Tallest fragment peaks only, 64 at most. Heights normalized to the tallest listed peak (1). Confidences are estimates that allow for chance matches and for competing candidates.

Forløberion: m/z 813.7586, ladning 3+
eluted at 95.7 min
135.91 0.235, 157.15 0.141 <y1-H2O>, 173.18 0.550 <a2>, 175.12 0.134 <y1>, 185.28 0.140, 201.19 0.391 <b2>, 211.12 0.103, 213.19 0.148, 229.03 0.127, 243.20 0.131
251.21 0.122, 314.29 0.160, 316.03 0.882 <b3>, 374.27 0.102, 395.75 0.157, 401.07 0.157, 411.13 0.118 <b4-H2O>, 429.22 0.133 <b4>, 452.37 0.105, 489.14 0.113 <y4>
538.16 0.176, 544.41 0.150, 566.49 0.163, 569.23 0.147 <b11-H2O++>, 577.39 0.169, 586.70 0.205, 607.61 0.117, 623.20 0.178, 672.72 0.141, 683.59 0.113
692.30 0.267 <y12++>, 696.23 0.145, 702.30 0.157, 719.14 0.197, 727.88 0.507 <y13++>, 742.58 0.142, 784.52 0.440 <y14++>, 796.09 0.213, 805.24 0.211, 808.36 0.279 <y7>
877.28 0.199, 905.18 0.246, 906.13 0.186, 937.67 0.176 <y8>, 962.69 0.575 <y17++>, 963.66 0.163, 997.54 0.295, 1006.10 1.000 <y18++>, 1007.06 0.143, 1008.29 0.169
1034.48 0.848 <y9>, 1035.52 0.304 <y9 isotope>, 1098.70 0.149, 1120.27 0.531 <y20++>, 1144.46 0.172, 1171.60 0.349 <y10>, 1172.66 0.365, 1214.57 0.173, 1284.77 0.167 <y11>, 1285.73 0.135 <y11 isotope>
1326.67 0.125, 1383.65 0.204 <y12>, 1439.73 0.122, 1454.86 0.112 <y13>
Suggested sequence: SLDLSNNQLAVIHPEAFTVQSR [almost certain, 99%]
Modified residues: none
Formula: C106H171N31O35
Precursor mass error: -0.6 ppm
Explained intensity: 56%
Organism: Danio rerio
Neutral mass: 2438.254 Da

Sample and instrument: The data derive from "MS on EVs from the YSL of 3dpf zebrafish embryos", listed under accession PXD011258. The sample comes from Danio rerio. Conditions of this sample: material: extracellular vesicles. The peptides result from digestion with trypsin. The measurements used LTQ Orbitrap as the mass spectrometer and HCD for fragmentation. Fragment masses are of low resolution, good to about 0.5 m/z.